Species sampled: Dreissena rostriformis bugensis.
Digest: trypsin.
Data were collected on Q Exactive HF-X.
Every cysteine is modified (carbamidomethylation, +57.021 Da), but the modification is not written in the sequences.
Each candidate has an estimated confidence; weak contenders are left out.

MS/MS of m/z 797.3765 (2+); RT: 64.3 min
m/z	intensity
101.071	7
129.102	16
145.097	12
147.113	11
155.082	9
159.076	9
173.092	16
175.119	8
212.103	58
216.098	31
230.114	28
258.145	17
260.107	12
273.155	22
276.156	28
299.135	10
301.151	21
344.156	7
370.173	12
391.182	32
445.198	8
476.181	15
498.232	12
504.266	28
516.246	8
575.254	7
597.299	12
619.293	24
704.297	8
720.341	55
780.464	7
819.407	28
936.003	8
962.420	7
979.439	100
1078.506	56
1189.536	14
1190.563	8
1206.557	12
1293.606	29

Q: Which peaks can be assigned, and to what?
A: {"y1 +K": 147.113, "y2 +E": 276.156, "y3 +D": 391.182, "y4 +I": 504.266, "y5 +D": 619.293, "y6 +T": 720.341, "y7 +V": 819.407, "y8 +C": 979.439, "y9 +V": 1078.506, "y10 +Q": 1206.557, "y11 +S": 1293.606, "b2 +AT": 173.092, "b3 +G": 230.114, "b4 +A": 301.151, "b6 +SQ": 516.246, "y1-H2O": 129.102, "y2-H2O": 258.145, "y8-NH3": 962.420, "y10-NH3": 1189.536, "b2-H2O": 155.082, "b3-H2O": 212.103, "b5-H2O": 370.173, "b6-H2O": 498.232, "b7-H2O": 597.299, "a2": 145.097, "a4": 273.155, "internal TG": 159.076, "internal SQ": 216.098, "internal VC": 260.107, "internal GASQ": 344.156, "internal CVTD": 476.181, "Imm-Q": 101.071}

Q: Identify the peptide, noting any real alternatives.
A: ATGASQVCVTDIDEK, high

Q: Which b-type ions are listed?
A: b2, b3, b4 and b6.

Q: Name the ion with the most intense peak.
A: The ion y8 accounts for m/z 979.439: the last 8 residues (CVTDIDEK), charge 1+.

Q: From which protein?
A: Sorbitol dehydrogenase (DPMN_113037, A0A9D4KHG1, Dreissena polymorpha), residues 190 to 204 (other genes whose proteins hold it: 1).

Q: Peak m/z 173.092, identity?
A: The peak at m/z 173.092 belongs to b2, i.e. the first 2 residues (AT), charge 1+.